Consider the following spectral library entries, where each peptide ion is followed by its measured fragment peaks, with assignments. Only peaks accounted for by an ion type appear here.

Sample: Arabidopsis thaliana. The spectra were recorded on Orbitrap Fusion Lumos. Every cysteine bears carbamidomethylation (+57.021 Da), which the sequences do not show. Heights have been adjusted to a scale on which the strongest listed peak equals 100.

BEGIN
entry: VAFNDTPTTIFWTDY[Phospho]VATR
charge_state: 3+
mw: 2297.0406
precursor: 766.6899
# mz  height [%]  assignment
120.081  56.2  Imm-F
136.076  7.5  Imm-Y
143.118  12.1  a2
159.092  53.1  Imm-W
171.113  18.1  b2
175.119  9.2  y1
215.139  4.2  int(TI)
276.167  13.2  y2
306.160  8.0  int(FW-28)
334.155  7.9  int(FW)
347.203  9.2  y3
377.147  5.1  int(FND)
444.185  4.1  y7-18^2
446.272  6.9  y4
453.192  7.4  y7^2
537.721  7.3  y8-17^2
546.233  9.8  y8^2
630.286  6.4  b6-18
648.300  12.3  b6
689.302  22.8  y5
804.329  49.3  y6
887.364  4.6  y7-18
905.377  100.0  y7
929.435  19.2  b9-18
947.456  7.7  b9
1042.525  8.3  b10-18
1060.531  9.1  b10
1073.445  10.9  y8-18
1091.457  47.9  y8
1189.591  4.4  b11-18
1220.517  8.1  y9-18
1238.524  25.9  y9
END
Reliability: very strong, 99%

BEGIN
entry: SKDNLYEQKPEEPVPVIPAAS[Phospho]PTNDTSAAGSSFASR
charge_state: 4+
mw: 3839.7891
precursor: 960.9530
# mz  height [%]  assignment
136.076  29.5  Imm-Y
169.097  8.9  int(PA)
169.134  10.5  int(PV-28)
197.129  18.0  int(PV)
310.213  13.5  int(PVI)
333.189  9.0  y3
567.289  14.8  y5
654.320  10.2  y6
711.343  71.0  y7
721.354  10.9  b6
731.349  9.4  b12^2
734.839  15.3  y15^2
779.874  8.8  b13^2
782.378  48.7  y8
820.889  10.9  b14-17^2
829.409  47.6  b14^2
853.418  40.4  y9
888.913  22.2  y19-98^2
927.471  35.4  b16^2
937.903  13.3  y19^2
940.449  49.0  y10
978.449  10.7  b8
984.012  56.8  b17^2
984.513  100.0  b17^2 isotope
1041.502  23.9  y11
1106.545  11.2  b9
1156.523  17.6  y12
1270.574  11.9  y13
1657.802  10.5  b14
1658.807  12.2  b14 isotope
END
Reliability: very strong, 98%

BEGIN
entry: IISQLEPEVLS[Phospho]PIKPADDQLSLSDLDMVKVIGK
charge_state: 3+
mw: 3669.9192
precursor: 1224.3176
# mz  height [%]  assignment
129.103  21.6  y1-18
199.181  100.0  a2
204.134  25.4  y2
216.098  45.7  int(SQ)
227.176  65.7  b2
242.151  10.4  int(QL)
243.134  12.6  int(LE)
311.172  13.7  int(ISQ-18)
314.207  12.7  b3
317.219  20.3  y3
326.171  12.6  int(PEV)
329.182  50.4  int(ISQ)
414.271  11.5  a4
416.287  20.4  y4
424.256  27.5  b4-18
442.266  66.6  b4
458.226  44.5  int(SQLE)
527.355  15.6  y5-17
544.382  28.0  y5
555.350  47.7  b5
666.383  18.7  b6-18
684.394  61.2  b6
774.490  23.8  y7
889.519  15.1  y8
1002.609  21.6  y9
1022.536  38.9  y19^2
1086.587  18.2  y20^2
1117.635  19.6  y10
1191.658  32.9  y22^2
1204.662  40.3  y11
1226.166  13.1  y23-98^2
1282.709  13.6  y24-98^2
1317.740  14.9  y12
1404.783  37.1  y13
1445.289  88.6  y27-98^2
1494.279  59.7  y27^2
1509.817  21.4  y28-98^2
1549.796  16.3  y28-18^2
END
Reliability: very strong, 99%